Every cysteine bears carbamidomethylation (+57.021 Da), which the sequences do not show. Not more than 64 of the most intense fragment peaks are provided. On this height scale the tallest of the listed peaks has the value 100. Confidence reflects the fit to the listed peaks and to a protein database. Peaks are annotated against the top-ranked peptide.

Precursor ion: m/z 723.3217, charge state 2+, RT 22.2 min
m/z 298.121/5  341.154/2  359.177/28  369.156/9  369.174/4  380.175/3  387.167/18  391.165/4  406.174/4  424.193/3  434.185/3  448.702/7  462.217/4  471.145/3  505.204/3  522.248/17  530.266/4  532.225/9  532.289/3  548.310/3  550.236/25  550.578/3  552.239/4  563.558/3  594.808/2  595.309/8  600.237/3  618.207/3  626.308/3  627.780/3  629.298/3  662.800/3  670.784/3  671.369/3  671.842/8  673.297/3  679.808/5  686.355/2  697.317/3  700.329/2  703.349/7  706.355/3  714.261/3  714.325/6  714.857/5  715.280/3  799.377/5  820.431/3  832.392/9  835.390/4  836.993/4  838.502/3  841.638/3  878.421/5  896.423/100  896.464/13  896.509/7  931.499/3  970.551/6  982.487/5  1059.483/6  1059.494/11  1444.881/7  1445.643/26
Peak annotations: 298.121 = b5-H2O; 369.156 = b6-H2O; 387.167 = b6; 532.225 = b7-H2O; 550.236 = b7; 679.808 = y14(2+); 714.325 = parent-H2O(2+); 799.377 = y7; 878.421 = y8-H2O; 896.423 = y8; 1059.483 = y9; 1445.643 = parent
Sequence: SGGGGAYPSSSTFDR - tentative, 60%
Observed mass: 1444.629 Da

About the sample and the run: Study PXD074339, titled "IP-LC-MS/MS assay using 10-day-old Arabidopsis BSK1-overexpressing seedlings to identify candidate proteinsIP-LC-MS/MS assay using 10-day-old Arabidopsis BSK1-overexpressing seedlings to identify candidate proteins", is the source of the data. The biological source of the sample is Arabidopsis thaliana. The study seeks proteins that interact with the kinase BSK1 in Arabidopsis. Sample details: material: seedlings; time: 10 days; extract: anti-GFP immunoprecipitation. Enzyme: trypsin. The peptide ions were fragmented by CID; the mass spectrometer was timsTOF Pro.